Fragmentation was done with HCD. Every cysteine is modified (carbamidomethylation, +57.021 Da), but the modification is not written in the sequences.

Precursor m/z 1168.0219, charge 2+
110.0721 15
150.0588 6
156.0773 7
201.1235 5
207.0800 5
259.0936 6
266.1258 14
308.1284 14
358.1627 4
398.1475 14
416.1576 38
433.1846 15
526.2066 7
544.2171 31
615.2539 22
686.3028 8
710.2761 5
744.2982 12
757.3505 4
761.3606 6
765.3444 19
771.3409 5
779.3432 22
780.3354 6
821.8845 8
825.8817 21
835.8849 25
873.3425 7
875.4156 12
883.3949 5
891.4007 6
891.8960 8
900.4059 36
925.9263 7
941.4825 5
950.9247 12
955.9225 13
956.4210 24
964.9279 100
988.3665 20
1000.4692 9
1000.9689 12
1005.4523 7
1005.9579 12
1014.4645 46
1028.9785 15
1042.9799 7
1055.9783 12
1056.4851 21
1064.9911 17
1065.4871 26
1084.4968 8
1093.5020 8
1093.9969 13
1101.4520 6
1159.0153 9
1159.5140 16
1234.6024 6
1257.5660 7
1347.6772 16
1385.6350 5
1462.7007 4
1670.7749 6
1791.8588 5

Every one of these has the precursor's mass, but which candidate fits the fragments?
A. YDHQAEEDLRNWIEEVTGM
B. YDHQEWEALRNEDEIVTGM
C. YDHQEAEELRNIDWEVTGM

A: YDHQAEEDLRNWIEEVTGM. Match counts for b and y ions: 24 for A, 12 for B and 15 for C.

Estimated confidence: 99%
What each peak is:
ion	m/z
H immonium	110.07
y1	150.06
int(VT)	201.12
y2	207.08
int(EE)	259.09
int(HQ)	266.13
y3	308.13
int(EDL)	358.16
b3-H2O	398.15
b3	416.16
b4-H2O	526.21
b4	544.22
b5	615.25
b11 2+	686.30
b6	744.30
b12 2+	779.34
b13 2+	835.88
b7	873.34
b14-H2O 2+	891.40
b14-NH3 2+	891.90
b14 2+	900.41
b15-H2O 2+	955.92
b15-NH3 2+	956.42
b15 2+	964.93
b8	988.37
b16-H2O 2+	1005.45
b16-NH3 2+	1005.96
b16 2+	1014.46
y17 2+	1028.98
b17-H2O 2+	1055.98
b17-H2O 2+ M+1	1056.49
b17 2+	1064.99
b17 2+ M+1	1065.49
b18-H2O 2+	1084.50
b18 2+	1093.50
b18 2+ M+1	1094.00
b9	1101.45
parent-H2O 2+	1159.02
parent-NH3 2+	1159.51
y10	1234.60
b10	1257.57
y11	1347.68
y12	1462.70
b13	1670.77